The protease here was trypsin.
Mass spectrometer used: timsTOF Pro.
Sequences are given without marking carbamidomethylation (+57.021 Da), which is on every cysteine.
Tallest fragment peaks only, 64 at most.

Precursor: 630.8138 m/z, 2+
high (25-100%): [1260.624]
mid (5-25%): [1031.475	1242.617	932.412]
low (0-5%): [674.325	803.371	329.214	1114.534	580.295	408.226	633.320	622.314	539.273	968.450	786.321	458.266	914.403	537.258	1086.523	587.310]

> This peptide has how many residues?
Residues: 10.

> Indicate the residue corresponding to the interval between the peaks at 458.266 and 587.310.
The spacing comes out at 129.044. That corresponds to glutamate (E), residue mass 129.043.

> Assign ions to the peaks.
y3 +NFK = 408.226, y4 +E = 537.258, y5 +H = 674.325, y6 +E = 803.371, y7 +E = 932.412, y8 +V = 1031.475, y9++ +K = 580.295, b3 +TKV = 329.214, b4 +E = 458.266, b5 +E = 587.310, b9 = 1114.534, y7-H2O = 914.403, a9 = 1086.523, p = 1260.624

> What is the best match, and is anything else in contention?
TKVEEHENFK, probability 0.99

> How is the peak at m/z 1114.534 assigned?
m/z 1114.534 is due to b9, that is, the first 9 residues (TKVEEHENF), charge 1+.

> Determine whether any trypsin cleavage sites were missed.
1 altogether: after K2.

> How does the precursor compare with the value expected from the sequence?
The calculated m/z is 630.8146, so the error is -1.2 ppm.

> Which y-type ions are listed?
y3, y4, y5, y6, y7, y8 and y9.